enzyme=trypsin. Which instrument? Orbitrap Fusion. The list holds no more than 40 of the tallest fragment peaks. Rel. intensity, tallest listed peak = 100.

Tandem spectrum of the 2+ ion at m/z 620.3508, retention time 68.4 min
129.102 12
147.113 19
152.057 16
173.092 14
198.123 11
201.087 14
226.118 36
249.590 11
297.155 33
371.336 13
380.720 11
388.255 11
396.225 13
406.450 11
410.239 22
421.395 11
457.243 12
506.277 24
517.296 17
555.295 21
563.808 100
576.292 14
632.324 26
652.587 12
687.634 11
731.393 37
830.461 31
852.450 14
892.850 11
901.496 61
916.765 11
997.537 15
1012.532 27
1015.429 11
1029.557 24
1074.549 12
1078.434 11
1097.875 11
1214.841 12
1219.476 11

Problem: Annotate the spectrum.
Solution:
129.102	y1-18
147.113	y1
198.123	internal-PQ-28
226.118	internal-PQ
297.155	internal-PQA
388.255	y3
396.225	internal-PQAV
410.239	b4
506.277	y9-18(2+)
517.296	y4
555.295	y10-17(2+)
563.808	y10(2+)
632.324	y5
731.393	y6
830.461	y7
852.450	b8
901.496	y8
1012.532	y9-17
1029.557	y9

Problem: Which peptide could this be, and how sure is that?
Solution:
* LPQAVVDEIQK, 0.99

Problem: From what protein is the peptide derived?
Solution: Uncharacterized protein (CHLRE_09g393200v5, A0A2K3DDD4), residues 589 to 599.

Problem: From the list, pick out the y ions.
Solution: y1, y3, y4, y5, y6, y7, y8, y9 and y10.

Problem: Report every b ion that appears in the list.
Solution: b4 and b8.